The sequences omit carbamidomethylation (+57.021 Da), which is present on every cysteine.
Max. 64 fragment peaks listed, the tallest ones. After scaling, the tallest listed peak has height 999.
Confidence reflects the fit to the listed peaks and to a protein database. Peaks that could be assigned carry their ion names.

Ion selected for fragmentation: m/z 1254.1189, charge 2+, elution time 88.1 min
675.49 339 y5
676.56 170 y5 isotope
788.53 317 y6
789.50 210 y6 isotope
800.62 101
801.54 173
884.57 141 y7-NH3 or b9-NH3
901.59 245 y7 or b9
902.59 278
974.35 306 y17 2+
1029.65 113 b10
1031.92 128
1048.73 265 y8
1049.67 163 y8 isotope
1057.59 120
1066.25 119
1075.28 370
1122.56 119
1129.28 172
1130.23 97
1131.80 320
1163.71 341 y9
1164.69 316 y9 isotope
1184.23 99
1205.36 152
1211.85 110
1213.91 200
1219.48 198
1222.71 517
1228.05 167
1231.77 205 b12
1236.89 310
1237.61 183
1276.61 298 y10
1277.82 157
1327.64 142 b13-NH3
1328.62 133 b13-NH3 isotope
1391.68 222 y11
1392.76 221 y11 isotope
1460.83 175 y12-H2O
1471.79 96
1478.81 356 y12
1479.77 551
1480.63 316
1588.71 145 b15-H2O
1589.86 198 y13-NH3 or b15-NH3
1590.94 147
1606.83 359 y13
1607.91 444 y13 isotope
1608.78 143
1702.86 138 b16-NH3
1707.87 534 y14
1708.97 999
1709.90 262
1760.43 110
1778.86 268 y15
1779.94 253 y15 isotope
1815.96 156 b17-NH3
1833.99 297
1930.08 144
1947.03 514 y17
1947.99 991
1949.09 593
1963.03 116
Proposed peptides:
1. M(ox)VISNPAATQSDIDFLIEEIER 99%
Mods: oxidation on M1 | Formula: C108H175N27O39S | Theoretical neutral mass: 2506.2261 Da | Explained intensity: 46% | Measured neutral mass: 2506.223 Da

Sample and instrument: The sample analysed here came from Mus musculus. Sample conditions: run type: fraction series; material: brain; extract: whole proteome, in-gel tryptic digest; fraction: 7. The protein sample was treated with trypsin for digestion. Setup: LTQ Orbitrap, CID. The fragment scans are low resolution (about ±0.5 m/z).